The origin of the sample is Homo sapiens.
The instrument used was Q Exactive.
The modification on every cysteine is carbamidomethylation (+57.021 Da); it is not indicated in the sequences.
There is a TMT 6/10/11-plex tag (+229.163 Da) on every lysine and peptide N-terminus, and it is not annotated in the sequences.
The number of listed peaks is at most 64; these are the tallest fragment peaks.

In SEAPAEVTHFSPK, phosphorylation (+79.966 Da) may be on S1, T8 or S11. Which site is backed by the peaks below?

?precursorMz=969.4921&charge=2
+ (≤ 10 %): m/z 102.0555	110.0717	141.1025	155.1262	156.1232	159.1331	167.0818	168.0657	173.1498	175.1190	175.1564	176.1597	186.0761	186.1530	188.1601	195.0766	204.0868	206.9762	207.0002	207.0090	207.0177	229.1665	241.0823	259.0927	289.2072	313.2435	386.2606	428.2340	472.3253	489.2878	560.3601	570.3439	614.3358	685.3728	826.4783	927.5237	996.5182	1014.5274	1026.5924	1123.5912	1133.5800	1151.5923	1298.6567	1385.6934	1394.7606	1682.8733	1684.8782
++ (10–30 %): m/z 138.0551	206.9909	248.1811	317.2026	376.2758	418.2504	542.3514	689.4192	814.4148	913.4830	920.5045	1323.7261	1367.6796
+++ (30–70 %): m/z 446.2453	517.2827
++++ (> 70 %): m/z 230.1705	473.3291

The ion evidence from b(8)+ at 1014.5274, b(9)+ at 1151.5923 and b(10)+ at 1298.6567 matches a modified S11 and not a modification on T8. It is S11, and not S1, that fits b(2)+ at 446.2453, b(3)+ at 517.2827 and b(6)+ at 814.4148. Site = S11; peptide = SEAPAEVTHFS(ph)PK.

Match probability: 0.99
Annotated peaks:
  102.0555 imm(E)
  110.0717 imm(H)
  230.1705 whole tag
  289.2072 a(1)+
  317.2026 b(1)+
  376.2758 y(1)+
  418.2504 a(2)+
  428.2340 b(2)-H2O+
  446.2453 b(2)+
  473.3291 y(2)+
  489.2878 a(3)+
  517.2827 b(3)+
  542.3514 y(3)-H3PO4+
  614.3358 b(4)+
  685.3728 b(5)+
  689.4192 y(4)-H3PO4+
  814.4148 b(6)+
  826.4783 y(5)-H3PO4+
  913.4830 b(7)+
  920.5045 parent-H3PO4++
  927.5237 y(6)-H3PO4+
  996.5182 b(8)-H2O+
  1014.5274 b(8)+
  1026.5924 y(7)-H3PO4+
  1123.5912 a(9)+
  1133.5800 b(9)-H2O+
  1151.5923 b(9)+
  1298.6567 b(10)+
  1323.7261 y(10)-H3PO4+
  1367.6796 b(11)-H3PO4+
  1394.7606 y(11)-H3PO4+